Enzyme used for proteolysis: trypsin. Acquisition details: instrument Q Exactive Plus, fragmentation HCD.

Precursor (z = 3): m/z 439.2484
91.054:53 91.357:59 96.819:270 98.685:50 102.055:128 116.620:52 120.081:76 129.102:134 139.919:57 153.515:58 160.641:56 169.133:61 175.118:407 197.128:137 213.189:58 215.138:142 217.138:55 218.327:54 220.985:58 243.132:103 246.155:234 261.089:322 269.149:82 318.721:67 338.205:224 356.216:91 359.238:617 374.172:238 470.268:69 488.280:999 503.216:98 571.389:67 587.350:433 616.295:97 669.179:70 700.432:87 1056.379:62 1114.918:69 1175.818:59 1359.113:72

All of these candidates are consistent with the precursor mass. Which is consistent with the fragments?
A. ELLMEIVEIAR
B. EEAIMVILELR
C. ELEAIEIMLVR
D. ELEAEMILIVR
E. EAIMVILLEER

Result: A, ELLMEIVEIAR. Matched b and y ions stand at 9 for A, 1 for B, 2 for C, 2 for D and 1 for E.

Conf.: very high, 99%
Matched peaks: y4+ = 488.280 | y3+ = 359.238 | y5+ = 587.350 | y1+ = 175.118 | internal-ME = 261.089 | internal-LME = 374.172 | y2+ = 246.155 | b3-H2O+ = 338.205 | a2+ = 215.138 | a1+ = 102.055 | b2+ = 243.132 | b5+ = 616.295 | b3+ = 356.216 | y6+ = 700.432 | y4-H2O+ = 470.268